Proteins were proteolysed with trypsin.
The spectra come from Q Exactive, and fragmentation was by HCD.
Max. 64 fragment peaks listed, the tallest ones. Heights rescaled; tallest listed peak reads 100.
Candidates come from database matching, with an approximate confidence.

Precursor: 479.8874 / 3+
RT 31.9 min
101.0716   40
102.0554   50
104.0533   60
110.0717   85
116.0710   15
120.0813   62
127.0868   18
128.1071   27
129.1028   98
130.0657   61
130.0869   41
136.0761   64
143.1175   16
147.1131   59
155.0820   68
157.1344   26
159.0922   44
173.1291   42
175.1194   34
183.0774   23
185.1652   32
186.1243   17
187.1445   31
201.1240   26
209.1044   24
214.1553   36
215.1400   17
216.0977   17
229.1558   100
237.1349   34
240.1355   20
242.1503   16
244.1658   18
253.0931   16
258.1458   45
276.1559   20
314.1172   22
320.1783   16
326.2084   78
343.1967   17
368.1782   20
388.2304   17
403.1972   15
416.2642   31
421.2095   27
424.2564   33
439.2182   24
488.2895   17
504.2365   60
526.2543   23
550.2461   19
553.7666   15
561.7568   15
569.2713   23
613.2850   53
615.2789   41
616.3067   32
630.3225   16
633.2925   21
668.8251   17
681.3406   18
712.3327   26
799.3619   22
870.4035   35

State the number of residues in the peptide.
12 residues long.

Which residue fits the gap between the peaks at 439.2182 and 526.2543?
gap=87.0361; residue=serine (S); residue mass=87.0320

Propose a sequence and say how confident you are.
1. EAMVHAWSSYEK 0.99

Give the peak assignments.
102.0554 -> a1+, 104.0533 -> immonium M, 110.0717 -> immonium H, 129.1028 -> y1-H2O+, 130.0657 -> y2-NH3++, 130.0869 -> y1-NH3+, 136.0761 -> immonium Y, 147.1131 -> y1+, 159.0922 -> immonium W, 183.0774 -> b2-H2O+, 258.1458 -> y2-H2O+, 276.1559 -> y2+, 314.1172 -> b3-H2O+, 368.1782 -> int. MVH, 421.2095 -> y3-H2O+, 439.2182 -> y3+, 504.2365 -> y8++, 526.2543 -> y4+, 550.2461 -> b5-H2O+, 553.7666 -> y9++, 613.2850 -> y5+, 799.3619 -> y6+, 870.4035 -> y7+

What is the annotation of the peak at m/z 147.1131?
m/z 147.1131 is labelled y1+, which refers to the last residue (K), charge 1+.

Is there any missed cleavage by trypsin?
Missed cleavages: none.

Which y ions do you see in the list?
y1, y2, y3, y4, y5, y6, y7, y8 and y9.

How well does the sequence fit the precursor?
The expected m/z is 479.8871, making the error +0.6 ppm.